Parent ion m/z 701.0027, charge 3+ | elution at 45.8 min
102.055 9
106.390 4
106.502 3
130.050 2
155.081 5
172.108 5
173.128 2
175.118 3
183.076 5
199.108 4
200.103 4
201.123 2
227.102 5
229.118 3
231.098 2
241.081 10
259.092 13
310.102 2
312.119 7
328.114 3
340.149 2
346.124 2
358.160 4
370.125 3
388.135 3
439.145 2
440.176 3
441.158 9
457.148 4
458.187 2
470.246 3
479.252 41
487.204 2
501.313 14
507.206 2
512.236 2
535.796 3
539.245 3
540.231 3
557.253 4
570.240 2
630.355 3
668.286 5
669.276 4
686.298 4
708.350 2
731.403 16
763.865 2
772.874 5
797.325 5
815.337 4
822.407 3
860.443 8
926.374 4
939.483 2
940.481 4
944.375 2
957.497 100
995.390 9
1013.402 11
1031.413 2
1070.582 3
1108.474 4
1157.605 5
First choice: QAEEVEEESIPETEPTKR
Match probability: 99%
Modified residues: none
Error: +0.2 ppm
Explained intensity: 89%
Cleavages seen: 13 of 17
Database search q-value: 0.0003
Protein match: Phage protein (GXM18_17895, A0ABX6JED9)
Protein positions: 35-52
Residues the ladder does not order: Q1-A2, P15-K17
Peak assignments:
ion	m/z
y8	957.497
y8²⁺	479.252
y6	731.403
y4	501.313
int(EE)	259.092
b9-H2O	1013.402
int(EE-H2O)	241.081
imm(E)	102.055
b4-NH3	441.158
y7	860.443
b3-NH3	312.119
int(PE)	227.102
y13²⁺	772.874
a2	172.108
b2-NH3	183.076
b7-H2O	797.325
y10	1157.605
b6-H2O	668.286
int(PT)	199.108
b6	686.298
b7	815.337
b8-H2O	926.374
b2	200.103
b6-NH3	669.276
int(EEV)	358.160
b5	557.253
b5-H2O	539.245
b5-NH3	540.231
y8-H2O²⁺	470.246
y9	1070.582
int(EES-H2O)	328.114
int(EV)	229.118
y14²⁺	822.407
y5	630.355
y9²⁺	535.796
b4-H2O	440.176
y1	175.118
int(EEE)	388.135
int(EEE-H2O)	370.125
int(EEV-H2O)	340.149
int(SI)	201.123
b8	944.375
b9	1031.413
b4	458.187
y8-H2O	939.483
y12²⁺	708.350
int(ET)	231.098
int(EES)	346.124
y13-H2O²⁺	763.865
int(EEVE)	487.204
int(SI-CO)	173.128

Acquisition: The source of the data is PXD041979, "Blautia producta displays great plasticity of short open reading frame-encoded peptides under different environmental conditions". The sample comes from Blautia producta ATCC 27340 = DSM 2950. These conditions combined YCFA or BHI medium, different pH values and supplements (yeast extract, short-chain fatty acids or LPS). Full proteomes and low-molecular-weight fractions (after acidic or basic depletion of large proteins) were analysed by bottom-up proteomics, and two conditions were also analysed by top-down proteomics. The sample: strain: DSM 2950; genome: CP039126; material: cells; time: exponential phase; medium: YCFA; extract: low-molecular-weight fraction, basic depletion (ACN/TEAB). Proteins were proteolysed with trypsin. Precursor fragmentation: HCD.